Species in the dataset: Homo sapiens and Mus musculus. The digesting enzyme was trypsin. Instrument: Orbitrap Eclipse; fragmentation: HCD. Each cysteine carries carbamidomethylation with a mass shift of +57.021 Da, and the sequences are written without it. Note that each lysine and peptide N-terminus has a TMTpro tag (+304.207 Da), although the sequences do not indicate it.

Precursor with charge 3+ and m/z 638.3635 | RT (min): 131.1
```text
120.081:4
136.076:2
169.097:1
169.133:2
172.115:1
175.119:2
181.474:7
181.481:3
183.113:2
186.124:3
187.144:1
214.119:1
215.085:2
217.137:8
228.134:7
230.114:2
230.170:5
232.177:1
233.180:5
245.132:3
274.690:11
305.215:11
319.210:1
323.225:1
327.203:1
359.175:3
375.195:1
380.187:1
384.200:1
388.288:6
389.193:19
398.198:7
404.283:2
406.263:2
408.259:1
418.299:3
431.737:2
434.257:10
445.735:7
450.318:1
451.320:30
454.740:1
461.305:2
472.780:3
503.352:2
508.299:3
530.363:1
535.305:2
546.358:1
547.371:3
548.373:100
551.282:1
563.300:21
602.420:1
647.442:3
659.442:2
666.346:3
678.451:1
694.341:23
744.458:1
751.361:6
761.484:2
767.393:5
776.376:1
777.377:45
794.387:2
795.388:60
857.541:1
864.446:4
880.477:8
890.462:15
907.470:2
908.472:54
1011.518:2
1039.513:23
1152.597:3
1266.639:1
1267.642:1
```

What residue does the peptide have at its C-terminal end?
K (lysine).

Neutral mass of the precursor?
The neutral mass is 1912.069 Da, from (m/z − 1.00728) × 3.

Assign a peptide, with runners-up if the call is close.
#1 EEMTLMLNVPK (confidence 99%)

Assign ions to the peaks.
int(NV-CO) 186.124
int(NV) 214.119
int(LM-CO) 217.137
int(LN) 228.134
int(LM) 245.132
y2++ 274.690
intact tag 305.215
int(LNV) 327.203
int(MLN) 359.175
a1 406.263
b1 434.257
y1 451.320
y2-H2O 530.363
a2 535.305
y2 548.373
b2 563.300
y3 647.442
a3 666.346
b3 694.341
y4-NH3 744.458
y4 761.484
a4 767.393
b4-H2O 777.377
b4 795.388
y5-NH3 857.541
a5 880.477
b5-H2O 890.462
b5 908.472
a6 1011.518
b6 1039.513
b7 1152.597
b8 1266.639
b8 13C 1267.642

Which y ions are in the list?
y1, y2, y3 and y4.